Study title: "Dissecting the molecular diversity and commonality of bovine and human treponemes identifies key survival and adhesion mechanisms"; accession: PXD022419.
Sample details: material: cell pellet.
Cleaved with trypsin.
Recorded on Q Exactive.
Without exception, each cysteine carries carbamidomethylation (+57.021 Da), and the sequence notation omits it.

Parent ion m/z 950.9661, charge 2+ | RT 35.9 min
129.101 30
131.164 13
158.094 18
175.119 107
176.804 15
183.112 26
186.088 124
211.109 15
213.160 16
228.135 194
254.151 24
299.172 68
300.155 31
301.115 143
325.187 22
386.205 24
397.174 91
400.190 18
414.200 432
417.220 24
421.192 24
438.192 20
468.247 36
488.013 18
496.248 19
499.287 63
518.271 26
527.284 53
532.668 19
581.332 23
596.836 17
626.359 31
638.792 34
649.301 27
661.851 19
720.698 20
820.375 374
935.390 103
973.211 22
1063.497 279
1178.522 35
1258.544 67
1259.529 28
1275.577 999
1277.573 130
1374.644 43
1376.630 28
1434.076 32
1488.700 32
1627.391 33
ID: LNADIVPDKN[Deamidated]GNMTQNR (98%)
PTMs: deamidation on N10
Formula: C77H129N25O29S
Monoisotopic mass: 1899.9109 Da
Error: +3.6 ppm
Source protein: Flagellar filament outer layer protein (flaA, A0A0B7GZY3)
Neutral mass: 1899.918 Da
Stretches of unproven order: L1-N2, K9-N10, G11-M13, Q15-N16
Marked peaks: 175.119: y1 | 417.220: y3 | 518.271: y4 | 820.375: y7 | 1063.497: y9 | 1178.522: y10 | 1275.577: y11 | 1374.644: y12 | 228.135: b2 | 299.172: b3 | 414.200: b4 | 527.284: b5 | 158.094: y1-17 | 400.190: y3-17 | 1258.544: y11-17 | 211.109: b2-17 | 397.174: b4-17 | 386.205: a4 | 499.287: a5 | 186.088: internal NA | 213.160: internal IV | 300.155: internal ADI | 301.115: internal NAD